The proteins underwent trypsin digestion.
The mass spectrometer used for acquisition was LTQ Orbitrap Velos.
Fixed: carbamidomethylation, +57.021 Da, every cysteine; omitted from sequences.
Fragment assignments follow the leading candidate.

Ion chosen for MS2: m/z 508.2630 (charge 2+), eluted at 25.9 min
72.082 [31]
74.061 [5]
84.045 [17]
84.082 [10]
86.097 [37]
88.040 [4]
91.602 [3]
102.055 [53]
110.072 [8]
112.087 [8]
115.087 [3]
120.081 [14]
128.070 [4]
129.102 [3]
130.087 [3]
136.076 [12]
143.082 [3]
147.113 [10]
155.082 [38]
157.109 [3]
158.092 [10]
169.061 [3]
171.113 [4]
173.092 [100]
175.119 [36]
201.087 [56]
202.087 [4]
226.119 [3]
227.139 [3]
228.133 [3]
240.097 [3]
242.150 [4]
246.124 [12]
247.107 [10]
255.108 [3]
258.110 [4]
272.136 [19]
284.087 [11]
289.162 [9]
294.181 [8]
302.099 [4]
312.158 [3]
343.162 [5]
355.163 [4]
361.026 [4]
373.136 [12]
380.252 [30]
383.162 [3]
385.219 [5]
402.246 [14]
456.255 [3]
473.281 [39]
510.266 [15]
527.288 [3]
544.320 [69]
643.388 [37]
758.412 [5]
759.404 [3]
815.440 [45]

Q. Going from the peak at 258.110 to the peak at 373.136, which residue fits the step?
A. A difference of 115.026 is observed; it matches aspartate (D), residue mass 115.027.

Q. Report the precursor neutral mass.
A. Computed: 1014.511 Da. Method: (m/z − 1.00728) × 2.

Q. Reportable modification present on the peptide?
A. No modification to report.

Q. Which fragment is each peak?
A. imm V = 72.082 | imm E-H2O = 84.045 | imm L/I = 86.097 | imm D = 88.040 | imm E = 102.055 | imm R-NH3 = 112.087 | int AA-CO = 115.087 | int AA = 143.082 | y1-H2O = 157.109 | y1-NH3 = 158.092 | int VA = 171.113 | a2 = 173.092 | y1 = 175.119 | b2 = 201.087 | int LN = 228.133 | b3-H2O = 240.097 | int VAA = 242.150 | b3 = 258.110 | y2-NH3 = 272.136 | int EGD-H2O = 284.087 | y2 = 289.162 | int EGD = 302.099 | int GDVA = 343.162 | b4 = 373.136 | y3-NH3 = 385.219 | y3 = 402.246 | y4-NH3 = 456.255 | y4 = 473.281 | y5 = 544.320 | y6 = 643.388 | y7 = 758.412 | y8 = 815.440

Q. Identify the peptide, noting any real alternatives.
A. AEGDVAALNR
Confidence: 99%
Could also be: none in contention